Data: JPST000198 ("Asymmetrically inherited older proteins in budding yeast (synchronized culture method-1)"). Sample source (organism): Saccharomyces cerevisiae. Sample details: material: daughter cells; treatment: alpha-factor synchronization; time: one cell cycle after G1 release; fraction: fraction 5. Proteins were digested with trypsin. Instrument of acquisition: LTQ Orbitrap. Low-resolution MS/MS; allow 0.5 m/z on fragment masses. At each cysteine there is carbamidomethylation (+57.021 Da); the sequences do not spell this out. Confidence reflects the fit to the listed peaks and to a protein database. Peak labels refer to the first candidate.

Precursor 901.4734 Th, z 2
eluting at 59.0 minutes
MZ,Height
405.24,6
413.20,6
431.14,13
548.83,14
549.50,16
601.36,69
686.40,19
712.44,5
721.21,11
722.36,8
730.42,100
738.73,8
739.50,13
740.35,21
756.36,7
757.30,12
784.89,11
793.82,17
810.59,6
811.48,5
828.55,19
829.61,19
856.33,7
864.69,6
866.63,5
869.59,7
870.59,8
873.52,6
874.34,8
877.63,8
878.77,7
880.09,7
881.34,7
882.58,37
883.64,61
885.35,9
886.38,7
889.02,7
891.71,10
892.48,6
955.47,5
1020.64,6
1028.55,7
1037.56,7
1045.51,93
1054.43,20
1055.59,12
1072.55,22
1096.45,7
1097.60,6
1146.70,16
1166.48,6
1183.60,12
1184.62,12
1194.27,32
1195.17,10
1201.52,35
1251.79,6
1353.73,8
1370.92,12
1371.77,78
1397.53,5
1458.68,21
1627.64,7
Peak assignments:
y9 1045.51
y10 +T 1146.70
y12 +PQ 1371.77
y12 2+ 686.40
y13 +S 1458.68
y14 2+ +Q 793.82
b4 431.14
b7 +PQT 757.30
y9-NH3 1028.55
y12-H2O 1353.73
y14-H2O 2+ 784.89
b4-H2O 413.20
b7-NH3 740.35
Match: NTQSPQTPLVEPVTER(+6.02)
Est. probability: 0.90
Mods: a heavy SILAC label on R16; Elemental formula: C70[13C]6H126N22O28; Calculated mass: 1800.9313 Da; Error: +0.5 ppm; Intensity explained: 30%; Backbone bonds with an ion: 5 of 15; Species: Saccharomyces cerevisiae